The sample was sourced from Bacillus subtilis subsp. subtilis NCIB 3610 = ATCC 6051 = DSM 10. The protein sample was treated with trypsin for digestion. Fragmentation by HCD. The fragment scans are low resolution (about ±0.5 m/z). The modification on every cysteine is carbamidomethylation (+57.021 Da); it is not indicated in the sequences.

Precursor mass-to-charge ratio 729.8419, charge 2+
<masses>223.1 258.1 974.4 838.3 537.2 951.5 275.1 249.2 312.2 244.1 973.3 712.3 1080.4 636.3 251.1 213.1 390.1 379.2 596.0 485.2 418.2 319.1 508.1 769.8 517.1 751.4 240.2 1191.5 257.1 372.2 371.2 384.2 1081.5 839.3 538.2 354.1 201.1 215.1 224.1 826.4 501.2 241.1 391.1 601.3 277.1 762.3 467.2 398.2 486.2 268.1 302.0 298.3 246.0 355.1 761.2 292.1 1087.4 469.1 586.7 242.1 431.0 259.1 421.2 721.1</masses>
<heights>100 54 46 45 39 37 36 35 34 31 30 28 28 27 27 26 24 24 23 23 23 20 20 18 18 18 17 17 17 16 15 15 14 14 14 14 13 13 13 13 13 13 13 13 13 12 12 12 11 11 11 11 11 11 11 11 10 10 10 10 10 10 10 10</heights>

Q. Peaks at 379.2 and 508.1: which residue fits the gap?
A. That is a gap of 128.9, so it matches glutamate (E) (residue mass 129.0).

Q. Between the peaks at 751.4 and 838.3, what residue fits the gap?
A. gap=86.9; residue=serine (S); residue mass=87.0

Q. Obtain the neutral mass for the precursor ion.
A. Multiplying (m/z − 1.00728) by 2 gives a neutral mass of 1457.669 Da.

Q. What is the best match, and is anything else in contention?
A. SYQELSDVFDQK, confident, 99%

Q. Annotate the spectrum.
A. 223.1: a2; 251.1: b2; 257.1: y2-H2O; 258.1: y2-NH3; 275.1: y2; 379.2: b3; 390.1: y3; 508.1: b4; 537.2: y4; 538.2: y4 13C; 636.3: y5; 751.4: y6; 838.3: y7; 839.3: y7 13C; 951.5: y8; 1080.4: y9; 1081.5: y9 13C; 1191.5: y10-NH3

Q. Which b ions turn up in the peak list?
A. b2, b3 and b4.

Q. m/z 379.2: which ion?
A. It is b3 at m/z 379.2: the first 3 residues (SYQ), charge 1+.